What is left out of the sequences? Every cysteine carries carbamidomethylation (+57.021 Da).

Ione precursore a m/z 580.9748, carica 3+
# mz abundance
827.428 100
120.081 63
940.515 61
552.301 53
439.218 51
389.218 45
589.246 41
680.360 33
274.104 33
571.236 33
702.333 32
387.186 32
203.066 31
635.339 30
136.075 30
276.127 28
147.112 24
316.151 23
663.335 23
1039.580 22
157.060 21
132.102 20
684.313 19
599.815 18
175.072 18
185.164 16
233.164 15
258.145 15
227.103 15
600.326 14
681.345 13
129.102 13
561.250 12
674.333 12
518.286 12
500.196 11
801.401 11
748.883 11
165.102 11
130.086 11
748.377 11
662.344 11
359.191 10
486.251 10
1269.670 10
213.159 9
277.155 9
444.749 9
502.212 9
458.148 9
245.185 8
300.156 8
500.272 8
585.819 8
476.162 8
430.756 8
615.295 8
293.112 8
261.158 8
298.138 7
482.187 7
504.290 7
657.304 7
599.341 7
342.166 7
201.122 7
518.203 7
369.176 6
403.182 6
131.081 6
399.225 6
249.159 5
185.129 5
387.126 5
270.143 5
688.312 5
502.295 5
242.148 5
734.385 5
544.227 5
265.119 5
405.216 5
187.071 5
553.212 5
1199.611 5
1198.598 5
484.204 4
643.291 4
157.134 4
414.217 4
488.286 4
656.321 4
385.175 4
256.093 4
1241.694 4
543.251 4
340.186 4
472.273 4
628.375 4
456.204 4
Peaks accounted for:
  120.081 imm F
  129.102 y1-H2O
  130.086 y1-NH3
  136.075 imm Y
  147.112 y1
  157.134 internal AL-CO
  175.072 a2
  185.129 internal AL
  185.164 internal LV-CO
  187.071 internal DA
  201.122 internal LS
  203.066 b2
  213.159 internal LV
  233.164 internal IF-CO
  242.148 internal QL
  249.159 internal LY-CO
  256.093 internal SDA-H2O
  258.145 y2-H2O
  261.158 internal IF
  265.119 internal YE-CO
  274.104 internal SDA
  277.155 internal LY
  293.112 internal YE
  298.138 b3-H2O
  300.156 internal DAL
  316.151 b3
  385.175 b4-H2O
  387.186 internal LSDA
  389.218 internal IFQ
  399.225 internal DALV
  403.182 b4
  405.216 y6-H2O++
  414.217 y6++
  439.218 y3
  488.286 internal VIFQ
  500.196 b5-H2O
  552.301 y4
  561.250 a6
  571.236 b6-H2O
  589.246 b6
  662.344 y5-H2O
  663.335 y5-NH3
  674.333 a7
  680.360 y5
  684.313 b7-H2O
  702.333 b7
  801.401 b8
  827.428 y6
  940.515 y7
  1039.580 y8
Best match: SDLSDALVIFQLYEK (99%)
Modifications: none
Precursor error: +2.5 ppm
Explained intensity: 69%
Bonds covered: 11 of 14
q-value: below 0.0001
Protein match: Plastin-2 (LCP1, P13796)
Residues: 418-432
Species: Homo sapiens
Stretches of unproven order: S1-D2, D5-A6, Y13-E14

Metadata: Species of origin: Homo sapiens. The peptides result from digestion with trypsin. The peptide ions were fragmented by HCD; the mass spectrometer was LTQ Orbitrap Elite.